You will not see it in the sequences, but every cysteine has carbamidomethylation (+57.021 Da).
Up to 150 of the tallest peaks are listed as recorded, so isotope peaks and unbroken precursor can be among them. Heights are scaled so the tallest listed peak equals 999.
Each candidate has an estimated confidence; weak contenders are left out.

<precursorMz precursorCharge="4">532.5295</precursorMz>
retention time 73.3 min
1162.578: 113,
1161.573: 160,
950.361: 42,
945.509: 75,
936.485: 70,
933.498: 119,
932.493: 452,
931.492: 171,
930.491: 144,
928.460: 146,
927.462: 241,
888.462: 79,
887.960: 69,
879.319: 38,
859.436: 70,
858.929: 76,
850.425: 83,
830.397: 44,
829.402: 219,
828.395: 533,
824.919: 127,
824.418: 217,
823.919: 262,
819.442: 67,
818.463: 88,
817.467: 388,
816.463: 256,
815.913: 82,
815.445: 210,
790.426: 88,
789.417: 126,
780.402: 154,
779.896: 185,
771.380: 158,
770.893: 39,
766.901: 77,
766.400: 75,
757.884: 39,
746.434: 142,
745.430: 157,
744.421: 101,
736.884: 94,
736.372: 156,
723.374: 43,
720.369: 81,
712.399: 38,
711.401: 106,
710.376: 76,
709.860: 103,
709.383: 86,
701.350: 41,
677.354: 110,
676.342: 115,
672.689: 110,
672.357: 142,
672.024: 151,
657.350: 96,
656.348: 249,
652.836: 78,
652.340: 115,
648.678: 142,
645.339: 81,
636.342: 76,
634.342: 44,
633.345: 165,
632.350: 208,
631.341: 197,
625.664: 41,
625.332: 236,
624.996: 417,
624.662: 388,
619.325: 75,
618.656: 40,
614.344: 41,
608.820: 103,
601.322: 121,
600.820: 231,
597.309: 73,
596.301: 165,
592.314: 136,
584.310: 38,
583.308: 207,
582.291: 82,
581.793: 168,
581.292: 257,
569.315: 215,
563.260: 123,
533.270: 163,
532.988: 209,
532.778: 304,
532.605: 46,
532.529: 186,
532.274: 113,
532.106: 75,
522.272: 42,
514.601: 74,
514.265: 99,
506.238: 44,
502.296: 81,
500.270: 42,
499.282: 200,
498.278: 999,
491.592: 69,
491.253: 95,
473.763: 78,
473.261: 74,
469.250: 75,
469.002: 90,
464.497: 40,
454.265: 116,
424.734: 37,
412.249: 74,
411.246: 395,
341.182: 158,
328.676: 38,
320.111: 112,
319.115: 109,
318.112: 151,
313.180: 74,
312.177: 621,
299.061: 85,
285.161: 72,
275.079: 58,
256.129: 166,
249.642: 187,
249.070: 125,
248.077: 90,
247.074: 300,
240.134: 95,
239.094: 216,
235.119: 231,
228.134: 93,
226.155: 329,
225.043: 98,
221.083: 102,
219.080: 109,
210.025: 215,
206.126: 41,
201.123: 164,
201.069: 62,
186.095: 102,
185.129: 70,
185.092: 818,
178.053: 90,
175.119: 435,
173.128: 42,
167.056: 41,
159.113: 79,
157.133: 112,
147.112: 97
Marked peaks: 175.119 is y1, 312.177 is y2, 411.246 is y3, 206.126 is y3 2+, 498.278 is y4, 249.642 is y4 2+, 569.315 is y5, 285.161 is y5 2+, 656.348 is y6, 328.676 is y6 2+, 771.380 is y7, 828.395 is y8, 927.462 is y9, 1161.573 is y11, 581.292 is y11 2+, 645.339 is y12 2+, 709.860 is y13 2+, 766.400 is y14 2+, 823.919 is y15 2+, 887.960 is y16 2+, 592.314 is y16 3+, 936.485 is y17 2+, 624.662 is y17 3+, 672.024 is y19 3+, 185.092 is b2, 256.129 is b3, 596.301 is b6, 709.383 is b7, 600.820 is b11 2+, 736.372 is b14 2+, 491.253 is b14 3+, 779.896 is b15 2+, 858.929 is b17 2+, 701.350 is y13-NH3 2+, 757.884 is y14-NH3 2+, 770.893 is b15-H2O 2+, 228.134 is a3, 532.529 is prec 4+, 226.155 is int(PK), 235.119 is int(PH), 240.134 is int(AAP), 341.182 is int(PKD), 454.265 is int(PKDI), 506.238 is int(PHVGD), 583.308 is int(PKDIE), 711.401 is int(PKDIEK), 186.095 is b2 isotope, 313.180 is y2 isotope, 412.249 is y3 isotope, 491.592 is b14 3+ isotope, 499.282 is y4 isotope, 532.778 is prec 4+ isotope, 581.793 is y11 2+ isotope, 582.291 is y11 2+ 2nd isotope, 584.310 is int(PKDIE) isotope, 597.309 is b6 isotope, 601.322 is b11 2+ isotope, 624.996 is y17 3+ isotope, 625.332 is y17 3+ 2nd isotope, 625.664 is y17 3+ 3rd isotope, 657.350 is y6 isotope, 672.357 is y19 3+ isotope, 672.689 is y19 3+ 2nd isotope, 712.399 is int(PKDIEK) isotope, 766.901 is y14 2+ isotope, 780.402 is b15 2+ isotope, 824.418 is y15 2+ isotope, 824.919 is y15 2+ 2nd isotope, 829.402 is y8 isotope, 859.436 is b17 2+ isotope, 888.462 is y16 2+ isotope, 928.460 is y9 isotope, 1162.578 is y11 isotope
Putative peptide: [Acetyl]-AAAPKDIEKPHVGDSASVHR - high
Calculated monoisotopic mass: 2126.0869 Da
Share of listed intensity explained: 60%
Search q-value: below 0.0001
Measured neutral mass: 2126.089 Da
Order taken from the database: P10-H11

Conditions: Organism(s): Drosophila melanogaster. Conditions of this sample: material: whole larvae lysate; extract: anti-Myc immunoprecipitation. The protease used was trypsin. The spectra were recorded on Q Exactive.